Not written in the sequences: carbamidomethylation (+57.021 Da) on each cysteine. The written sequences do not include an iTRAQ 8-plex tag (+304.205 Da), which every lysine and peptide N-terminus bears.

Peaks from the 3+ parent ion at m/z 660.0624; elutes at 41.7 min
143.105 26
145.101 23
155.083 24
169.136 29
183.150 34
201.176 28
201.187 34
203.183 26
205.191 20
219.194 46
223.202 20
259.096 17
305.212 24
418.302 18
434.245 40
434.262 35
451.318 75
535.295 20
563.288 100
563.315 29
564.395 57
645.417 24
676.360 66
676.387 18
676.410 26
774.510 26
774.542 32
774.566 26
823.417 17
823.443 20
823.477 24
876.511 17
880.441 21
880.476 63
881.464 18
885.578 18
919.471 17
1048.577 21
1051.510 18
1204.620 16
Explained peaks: 451.318: y1 +K, 564.395: y2 +L, 774.542: y4 +PI, 434.262: b1 +E, 563.288: b2 +E, 676.387: b3 +I, 823.443: b4 +F, 880.476: b5 +G, 885.578: y5-NH3, 535.295: a2, 305.212: whole tag
Candidate peptides:
- EEIFGPVQPILK: 0.99
Mods: only the fixed ones; Precursor error: -5.4 ppm; Matched intensity: 38%; Bond coverage: 8 of 11; Species: Felis catus; Neutral mass: 1977.165 Da

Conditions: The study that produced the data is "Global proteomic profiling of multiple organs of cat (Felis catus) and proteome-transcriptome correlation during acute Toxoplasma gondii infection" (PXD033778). The material is from Felis catus. Sample details: time: 7 days post-infection. Enzymatic digestion was performed using trypsin. Instrument: TripleTOF 5600.